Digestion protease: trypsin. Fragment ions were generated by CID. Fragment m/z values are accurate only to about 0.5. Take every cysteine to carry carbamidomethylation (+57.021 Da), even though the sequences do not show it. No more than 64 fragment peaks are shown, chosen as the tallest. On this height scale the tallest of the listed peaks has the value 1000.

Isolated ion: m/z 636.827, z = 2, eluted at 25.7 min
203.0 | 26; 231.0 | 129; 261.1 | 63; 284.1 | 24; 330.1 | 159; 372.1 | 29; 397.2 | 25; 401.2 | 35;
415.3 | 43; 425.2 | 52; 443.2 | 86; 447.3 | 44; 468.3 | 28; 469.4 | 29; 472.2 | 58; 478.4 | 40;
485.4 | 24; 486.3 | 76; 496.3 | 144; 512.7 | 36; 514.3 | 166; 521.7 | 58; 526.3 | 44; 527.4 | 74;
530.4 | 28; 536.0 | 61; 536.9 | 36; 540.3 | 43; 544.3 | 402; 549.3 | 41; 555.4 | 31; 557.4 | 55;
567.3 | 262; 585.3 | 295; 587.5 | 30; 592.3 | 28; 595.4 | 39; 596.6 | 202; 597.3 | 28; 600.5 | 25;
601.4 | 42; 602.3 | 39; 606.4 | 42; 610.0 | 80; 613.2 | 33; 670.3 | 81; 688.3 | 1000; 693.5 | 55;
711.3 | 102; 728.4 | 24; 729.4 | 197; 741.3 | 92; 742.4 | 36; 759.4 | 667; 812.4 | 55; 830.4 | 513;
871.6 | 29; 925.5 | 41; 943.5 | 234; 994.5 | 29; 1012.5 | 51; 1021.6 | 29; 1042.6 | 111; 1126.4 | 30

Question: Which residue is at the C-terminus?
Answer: Lysine (K)

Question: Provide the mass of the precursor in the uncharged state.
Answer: A neutral mass of 1271.639 Da follows from (m/z − 1.00728) × 2.

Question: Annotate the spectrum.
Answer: 261.1 -> y2 +NK; 447.3 -> y4 +GE; 544.3 -> y5 +P; 688.3 -> y7 +GS; 759.4 -> y8 +A; 830.4 -> y9 +A; 943.5 -> y10 +L; 472.2 -> y10 2+; 1042.6 -> y11 +V; 231.0 -> b2 +TE; 330.1 -> b3 +V; 443.2 -> b4 +L; 514.3 -> b5 +A; 585.3 -> b6 +A; 729.4 -> b8 +GS; 1012.5 -> b11 +PGE; 526.3 -> y5-H2O; 613.2 -> y6-H2O; 670.3 -> y7-H2O; 741.3 -> y8-H2O; 812.4 -> y9-H2O; 925.5 -> y10-H2O; 425.2 -> b4-H2O; 496.3 -> b5-H2O; 567.3 -> b6-H2O; 711.3 -> b8-H2O; 994.5 -> b11-H2O; 203.0 -> a2; 415.3 -> a4; 486.3 -> a5; 557.4 -> a6

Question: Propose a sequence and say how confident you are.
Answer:
#1 TEVLAAGSPGENK (high, 99%)

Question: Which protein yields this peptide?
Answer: Metal transporter CNNM2 (Cnnm2, Q3TWN3, Mus musculus), residues 736 to 748 (shared; other genes: 1).

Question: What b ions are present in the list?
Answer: b2, b3, b4, b5, b6, b8 and b11.

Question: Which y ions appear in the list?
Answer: y2, y4, y5, y7, y8, y9, y10 and y11.

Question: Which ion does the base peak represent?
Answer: The peak at m/z 688.3 belongs to y7, i.e. the last 7 residues (GSPGENK), charge 1+.